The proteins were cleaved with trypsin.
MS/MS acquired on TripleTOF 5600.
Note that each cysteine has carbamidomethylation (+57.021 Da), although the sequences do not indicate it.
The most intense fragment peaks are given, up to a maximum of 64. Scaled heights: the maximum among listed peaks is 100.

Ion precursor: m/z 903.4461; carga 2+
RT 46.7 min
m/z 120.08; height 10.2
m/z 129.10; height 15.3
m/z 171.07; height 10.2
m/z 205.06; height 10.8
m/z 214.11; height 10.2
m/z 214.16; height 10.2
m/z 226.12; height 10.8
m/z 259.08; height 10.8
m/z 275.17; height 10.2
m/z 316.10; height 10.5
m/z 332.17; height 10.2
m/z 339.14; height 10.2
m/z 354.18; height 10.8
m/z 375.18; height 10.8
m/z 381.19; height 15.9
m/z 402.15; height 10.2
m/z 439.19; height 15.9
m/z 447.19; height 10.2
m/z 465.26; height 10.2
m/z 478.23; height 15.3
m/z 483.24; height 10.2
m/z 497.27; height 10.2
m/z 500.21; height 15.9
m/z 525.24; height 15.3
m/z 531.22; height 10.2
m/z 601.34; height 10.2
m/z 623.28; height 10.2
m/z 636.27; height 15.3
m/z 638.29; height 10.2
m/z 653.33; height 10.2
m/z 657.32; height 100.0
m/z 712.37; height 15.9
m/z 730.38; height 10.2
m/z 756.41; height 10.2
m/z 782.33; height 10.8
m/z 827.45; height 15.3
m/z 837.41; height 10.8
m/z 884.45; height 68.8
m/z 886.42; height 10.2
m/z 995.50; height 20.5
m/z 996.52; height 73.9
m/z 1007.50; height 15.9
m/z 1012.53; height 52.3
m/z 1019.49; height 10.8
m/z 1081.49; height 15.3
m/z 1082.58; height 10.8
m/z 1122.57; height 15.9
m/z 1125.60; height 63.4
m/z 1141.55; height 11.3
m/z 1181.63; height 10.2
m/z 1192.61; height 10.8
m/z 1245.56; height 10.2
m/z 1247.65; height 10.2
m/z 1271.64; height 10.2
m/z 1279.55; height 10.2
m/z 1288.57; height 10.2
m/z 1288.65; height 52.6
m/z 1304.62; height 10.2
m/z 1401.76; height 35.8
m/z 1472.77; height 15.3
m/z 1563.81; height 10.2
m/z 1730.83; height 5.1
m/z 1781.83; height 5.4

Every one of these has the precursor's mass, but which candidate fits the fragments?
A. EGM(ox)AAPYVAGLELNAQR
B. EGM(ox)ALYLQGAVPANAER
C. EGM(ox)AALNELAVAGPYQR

B, peptide EGM(ox)ALYLQGAVPANAER.

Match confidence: 99%
Interpreted peaks: y6 at 657.32, y7 at 756.41, y8 at 827.45, y9 at 884.45, y10 at 1012.53, y11 at 1125.60, y12 at 1288.65, y13 at 1401.76, y14 at 1472.77, y10-NH3 at 995.50, y12-NH3 at 1271.64, b3-H2O at 316.10, b5-H2O at 500.21, b7-CH4SO at 730.38, internal GM(ox) at 205.06, internal M(ox)AL at 332.17